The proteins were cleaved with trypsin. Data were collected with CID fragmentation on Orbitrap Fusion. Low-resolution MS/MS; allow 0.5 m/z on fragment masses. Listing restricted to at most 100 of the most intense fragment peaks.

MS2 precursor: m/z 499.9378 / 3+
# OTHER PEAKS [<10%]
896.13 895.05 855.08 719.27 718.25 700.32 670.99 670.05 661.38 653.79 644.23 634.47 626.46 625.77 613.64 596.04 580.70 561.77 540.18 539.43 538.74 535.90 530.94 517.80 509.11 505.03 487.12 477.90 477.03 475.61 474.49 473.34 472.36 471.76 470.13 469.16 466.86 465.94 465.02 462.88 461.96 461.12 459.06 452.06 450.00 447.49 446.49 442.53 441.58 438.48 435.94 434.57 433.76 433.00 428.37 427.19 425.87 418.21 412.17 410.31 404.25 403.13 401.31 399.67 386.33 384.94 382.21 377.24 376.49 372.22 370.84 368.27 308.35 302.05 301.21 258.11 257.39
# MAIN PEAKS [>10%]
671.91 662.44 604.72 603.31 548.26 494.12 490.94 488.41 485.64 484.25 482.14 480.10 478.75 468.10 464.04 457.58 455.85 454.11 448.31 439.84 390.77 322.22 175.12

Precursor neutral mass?
Multiplying (m/z − 1.00728) by 3 gives a neutral mass of 1496.792 Da.

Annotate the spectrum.
y1 +R at 175.12 | y5 at 603.31 | y5²⁺ at 302.05 | y6 +D at 718.25 | b3²⁺ +(tmt)-RQE at 322.22 | b4²⁺ +H at 390.77 | b5²⁺ +D at 448.31 | b8²⁺ +ISL at 604.72 | b9²⁺ +D at 662.44 | parent-H2O³⁺ at 494.12 | y6 iso1 at 719.27

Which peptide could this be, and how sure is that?
(tmt)-RQEHDISLDR
P(correct): 99%

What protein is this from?
Symplekin (SYMPK, Q92797), residues 206 to 215.